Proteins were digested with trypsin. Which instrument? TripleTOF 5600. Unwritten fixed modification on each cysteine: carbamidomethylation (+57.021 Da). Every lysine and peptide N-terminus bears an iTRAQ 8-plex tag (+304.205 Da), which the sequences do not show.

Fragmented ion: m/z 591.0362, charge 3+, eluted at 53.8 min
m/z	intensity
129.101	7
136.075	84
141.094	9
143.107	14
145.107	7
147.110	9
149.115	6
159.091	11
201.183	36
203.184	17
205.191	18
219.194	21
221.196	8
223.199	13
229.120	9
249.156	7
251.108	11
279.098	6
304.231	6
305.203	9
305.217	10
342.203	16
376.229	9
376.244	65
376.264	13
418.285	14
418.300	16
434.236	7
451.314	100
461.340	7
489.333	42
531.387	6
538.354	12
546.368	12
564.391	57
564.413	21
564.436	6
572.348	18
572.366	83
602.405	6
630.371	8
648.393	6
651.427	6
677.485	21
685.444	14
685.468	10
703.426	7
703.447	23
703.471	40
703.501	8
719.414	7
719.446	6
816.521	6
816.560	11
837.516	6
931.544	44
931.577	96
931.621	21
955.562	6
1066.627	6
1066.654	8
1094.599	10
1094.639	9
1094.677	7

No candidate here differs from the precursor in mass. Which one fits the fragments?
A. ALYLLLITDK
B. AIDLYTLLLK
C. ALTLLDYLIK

ALTLLDYLIK, candidate C. Ion types: b and y; matched: 3 for A, 6 for B and 10 for C.

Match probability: 95%
Alternatives: ALTLLDYLLK, 5%
Ions assigned under the best match: 451.314 -> y1; 564.413 -> y2; 677.485 -> y3; 955.562 -> y5; 376.244 -> b1; 489.333 -> b2; 703.471 -> b4; 816.560 -> b5; 931.577 -> b6; 1094.639 -> b7; 572.366 -> b3-H2O; 685.444 -> b4-H2O; 461.340 -> a2; 229.120 -> internal LD; 279.098 -> internal DY; 342.203 -> internal LLD; 136.075 -> Y immonium